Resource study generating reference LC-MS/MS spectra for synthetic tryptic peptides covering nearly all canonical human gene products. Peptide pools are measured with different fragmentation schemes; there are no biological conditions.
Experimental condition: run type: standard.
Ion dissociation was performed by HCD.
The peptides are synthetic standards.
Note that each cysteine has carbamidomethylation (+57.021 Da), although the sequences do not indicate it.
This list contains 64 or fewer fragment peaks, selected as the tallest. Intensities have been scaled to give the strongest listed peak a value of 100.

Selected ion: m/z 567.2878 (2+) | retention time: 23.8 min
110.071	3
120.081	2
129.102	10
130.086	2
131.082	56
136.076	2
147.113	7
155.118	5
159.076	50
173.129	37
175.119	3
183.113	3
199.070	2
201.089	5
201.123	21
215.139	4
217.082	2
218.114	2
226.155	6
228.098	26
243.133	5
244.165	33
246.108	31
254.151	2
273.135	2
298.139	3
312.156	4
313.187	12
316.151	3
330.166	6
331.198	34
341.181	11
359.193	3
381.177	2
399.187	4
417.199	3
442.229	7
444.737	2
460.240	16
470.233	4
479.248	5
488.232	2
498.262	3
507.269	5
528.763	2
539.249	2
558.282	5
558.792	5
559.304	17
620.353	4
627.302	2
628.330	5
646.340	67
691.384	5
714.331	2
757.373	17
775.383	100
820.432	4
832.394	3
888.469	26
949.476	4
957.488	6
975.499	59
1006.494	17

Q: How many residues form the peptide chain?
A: Residue count: 11.

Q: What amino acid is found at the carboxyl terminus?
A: Residue: lysine (K).

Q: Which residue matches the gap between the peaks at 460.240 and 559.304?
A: The difference is 99.064, which corresponds to valine (V), residue mass 99.068.

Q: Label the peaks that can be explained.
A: 147.113 y1+ +K, 244.165 y2+ +P, 331.198 y3+ +S, 460.240 y4+ +E, 559.304 y5+ +V, 646.340 y6+ +S, 775.383 y7+ +E, 888.469 y8+ +L, 444.737 y8++, 975.499 y9+ +S, 159.076 b2+ +SA, 246.108 b3+ +S, 359.193 b4+ +L, 488.232 b5+ +E, 129.102 y1-H2O+, 130.086 y1-NH3+, 226.155 y2-H2O+, 313.187 y3-H2O+, 442.229 y4-H2O+, 628.330 y6-H2O+, 757.373 y7-H2O+, 957.488 y9-H2O+, 479.248 y9-H2O++, 228.098 b3-H2O+, 341.181 b4-H2O+, 131.082 a2+, 218.114 a3+, 558.282 precursor-H2O++, 173.129 internal SL-CO, 183.113 internal SL-H2O, 199.070 internal ES-H2O, 201.123 internal SL, 215.139 internal LE-CO, 217.082 internal ES, 243.133 internal LE, 298.139 internal ESV-H2O, 312.156 internal SLE-H2O, 316.151 internal ESV, 330.166 internal SLE, 417.199 internal SLES

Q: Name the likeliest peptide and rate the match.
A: {"SASLESVESPK": "99%"}

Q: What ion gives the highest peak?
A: Identity of m/z 775.383: y7+ - the last 7 residues (ESVESPK), charge 1+.

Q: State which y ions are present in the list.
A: y1, y2, y3, y4, y5, y6, y7, y8 and y9.

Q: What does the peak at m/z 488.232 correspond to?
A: Peak at m/z 488.232, assigned b5+: the first 5 residues (SASLE), charge 1+.